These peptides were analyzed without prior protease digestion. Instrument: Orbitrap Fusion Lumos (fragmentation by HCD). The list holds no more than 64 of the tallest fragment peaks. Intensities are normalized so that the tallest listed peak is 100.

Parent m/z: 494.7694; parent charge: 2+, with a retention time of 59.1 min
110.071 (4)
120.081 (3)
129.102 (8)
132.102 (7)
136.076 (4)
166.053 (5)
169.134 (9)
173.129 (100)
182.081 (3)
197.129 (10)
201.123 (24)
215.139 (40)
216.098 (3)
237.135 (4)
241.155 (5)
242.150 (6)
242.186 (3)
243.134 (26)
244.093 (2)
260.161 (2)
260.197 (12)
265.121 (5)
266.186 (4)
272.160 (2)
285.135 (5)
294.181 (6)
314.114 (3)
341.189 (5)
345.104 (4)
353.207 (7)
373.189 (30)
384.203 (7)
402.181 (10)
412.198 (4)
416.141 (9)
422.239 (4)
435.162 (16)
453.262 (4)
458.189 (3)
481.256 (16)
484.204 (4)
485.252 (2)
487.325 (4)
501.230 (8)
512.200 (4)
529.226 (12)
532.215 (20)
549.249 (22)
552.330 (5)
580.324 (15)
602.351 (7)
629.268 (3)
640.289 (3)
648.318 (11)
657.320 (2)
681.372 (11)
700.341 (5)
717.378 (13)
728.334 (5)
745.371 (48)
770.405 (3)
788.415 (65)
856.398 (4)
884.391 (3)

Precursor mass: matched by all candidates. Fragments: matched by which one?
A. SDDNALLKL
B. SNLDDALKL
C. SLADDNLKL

(C)
In terms of matched b and y ions, the counts are 2 for A, 2 for B and 8 for C.

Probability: 99%
Fragment assignments:
132.102 → y1
173.129 → a2
201.123 → b2
242.186 → y2-H2O
260.197 → y2
272.160 → b3
345.104 → internal-DDN
416.141 → internal-ADDN
458.189 → internal-DDNL
484.204 → b5-H2O
487.325 → y4
602.351 → y5
717.378 → y6
770.405 → y7-H2O
788.415 → y7